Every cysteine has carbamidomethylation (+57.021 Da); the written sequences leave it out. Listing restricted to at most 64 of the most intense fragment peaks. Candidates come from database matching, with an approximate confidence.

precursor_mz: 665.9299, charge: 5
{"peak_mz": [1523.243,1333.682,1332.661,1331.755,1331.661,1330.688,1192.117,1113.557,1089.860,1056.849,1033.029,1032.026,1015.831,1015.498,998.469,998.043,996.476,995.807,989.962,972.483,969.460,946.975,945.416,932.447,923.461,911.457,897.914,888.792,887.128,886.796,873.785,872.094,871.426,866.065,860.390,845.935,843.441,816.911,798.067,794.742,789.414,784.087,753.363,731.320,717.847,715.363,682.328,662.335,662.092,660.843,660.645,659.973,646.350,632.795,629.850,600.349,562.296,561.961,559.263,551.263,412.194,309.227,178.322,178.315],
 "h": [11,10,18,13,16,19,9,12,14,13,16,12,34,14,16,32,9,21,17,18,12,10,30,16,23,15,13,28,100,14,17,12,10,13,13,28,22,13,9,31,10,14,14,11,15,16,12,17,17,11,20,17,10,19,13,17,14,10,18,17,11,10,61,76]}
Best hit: HQEFRDDRYVAAMNLDGYGTTHLLYLAR, 98%
PTMs: none
Molecular formula: C147H221N43O44S
Calculated mass: 3324.6098 Da
Precursor error: +1.0 ppm
Intensity explained: 34%
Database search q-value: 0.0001
Neutral mass: 3324.613 Da
Order taken from the database: H1-Q2, N14-L15, Y18-A27
Peak assignments: 412.194: c3, 551.263: c8^2, 559.263: c4, 632.795: c9^2, 646.350: z11^2, 682.328: c10^2, 715.363: c5, 717.847: c11^2, 753.363: c12^2, 794.742: z21^3, 845.935: z15^2, 871.426: z23^3, 911.457: z16^2, 923.461: z24^3, 932.447: c15^2, 945.416: c7, 946.975: z17^2, 972.483: z25^3, 989.962: c16^2, 1015.498: z26^3, 1015.831: z26^3 isotope, 1032.026: z19^2, 1056.849: c27^3, 1113.557: z20^2

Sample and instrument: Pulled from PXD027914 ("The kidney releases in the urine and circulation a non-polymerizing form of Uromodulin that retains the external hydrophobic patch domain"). The sample: organism: Homo sapiens; method: Orbitrap Fusion Lumos, trypsin digest, EThcD. The protein sample was treated with trypsin for digestion. Fragmentation by EThcD.